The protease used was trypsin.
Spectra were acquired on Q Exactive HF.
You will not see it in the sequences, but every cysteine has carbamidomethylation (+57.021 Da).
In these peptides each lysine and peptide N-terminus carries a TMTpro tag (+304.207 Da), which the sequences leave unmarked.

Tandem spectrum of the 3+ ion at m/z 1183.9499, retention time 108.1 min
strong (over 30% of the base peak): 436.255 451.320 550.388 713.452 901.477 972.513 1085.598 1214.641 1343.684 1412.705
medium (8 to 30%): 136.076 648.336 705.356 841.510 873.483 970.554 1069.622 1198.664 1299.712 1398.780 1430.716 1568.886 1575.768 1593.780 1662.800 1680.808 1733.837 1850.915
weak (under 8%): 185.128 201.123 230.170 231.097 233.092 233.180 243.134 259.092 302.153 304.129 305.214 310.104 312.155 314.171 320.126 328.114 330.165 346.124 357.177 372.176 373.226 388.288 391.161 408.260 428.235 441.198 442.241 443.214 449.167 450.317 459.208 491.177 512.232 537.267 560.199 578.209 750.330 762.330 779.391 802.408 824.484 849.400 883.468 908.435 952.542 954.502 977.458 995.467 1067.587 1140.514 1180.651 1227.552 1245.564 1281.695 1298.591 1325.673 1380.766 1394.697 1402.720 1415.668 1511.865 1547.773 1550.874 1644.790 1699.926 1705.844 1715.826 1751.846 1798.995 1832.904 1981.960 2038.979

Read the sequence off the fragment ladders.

The precursor m/z of 1183.9499 at charge 3+ translates to a neutral mass of 3548.828 Da.

y ions in order from the C-terminus, measured from water plus a proton (19.018):
y1 451.320: +432.302 = K(+304.21)
y2 550.388: +99.068 = V
y3 713.452: +163.064 = Y
y4 841.510: +128.058 = Q
y5 970.554: +129.044 = E
y6 1069.622: +99.068 = V
y7 1198.664: +129.042 = E
y8 1299.712: +101.048 = T
y9 1398.780: +99.068 = V
y10 1511.865: +113.085 = L/I
y11 1568.886: +57.021 = G
y12 1699.926: +131.040 = M
y13 1798.995: +99.069 = V
From the last y ion up to MH+: 1750.84 = residues not identified by this step

b ladder as read from the N-terminus, with a proton (1.007) as the base:
b1 436.255: +435.248 = M with the terminal +304.21
b3 648.336: +212.081 = maybe D + P; order not shown
b4 705.356: +57.020 = G
b5 802.408: +97.052 = P
b6 901.477: +99.069 = V
b7 972.513: +71.036 = A
b8 1085.598: +113.085 = L/I
b9 1214.641: +129.043 = E
b10 1343.684: +129.043 = E
b11 1430.716: +87.032 = S
b12 1593.780: +163.064 = Y
b13 1680.808: +87.028 = S
b14 1751.846: +71.038 = A
b15 1850.915: +99.069 = V
b16 1981.960: +131.045 = M
b17 2038.979: +57.019 = G

Combined: M<gap 212.081>GPVALEESYSAVMGLVTEVEQYVK. These steps give only the mass of each gap. Mass does not tell L from I, so L stands for either.

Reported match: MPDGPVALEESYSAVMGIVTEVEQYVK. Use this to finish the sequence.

- PD: calculated 212.080, observed 212.081
Peptide mass: 3548.828 Da (calculated).

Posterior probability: 99%
Peaks accounted for:
imm(Y)	136.076
AL internal	185.128
VT internal	201.123
TE internal	231.097
LE internal	243.134
EE internal	259.092
AVM internal	302.153
tag ion	305.214
VTE-H2O internal	312.155
ALE internal	314.171
EES-H2O internal	328.114
VTE internal	330.165
EES internal	346.124
VEQ internal	357.177
LEE internal	372.176
a1	408.260
b1	436.255
ALEE internal	443.214
y1	451.320
LEES internal	459.208
PDGPVA internal	537.267
y2	550.388
b3	648.336
b4	705.356
y3	713.452
b5	802.408
y4-NH3	824.484
y4	841.510
a6	873.483
b6-H2O	883.468
b6	901.477
y5-H2O	952.542
b7-H2O	954.502
y5	970.554
b7	972.513
b8-H2O	1067.587
y6	1069.622
b8	1085.598
y7-H2O	1180.651
y7	1198.664
b9	1214.641
y8-H2O	1281.695
y8	1299.712
b10-H2O	1325.673
b10	1343.684
y9-H2O	1380.766
y9	1398.780
a11	1402.720
b11-H2O	1412.705
b11	1430.716
y10	1511.865
y11-H2O	1550.874
y11	1568.886
b12-H2O	1575.768
b12	1593.780
b13-H2O	1662.800
b13	1680.808
y12	1699.926
b14-H2O	1733.837
b14	1751.846
y13	1798.995
b15-H2O	1832.904
b15	1850.915
b16	1981.960
b17	2038.979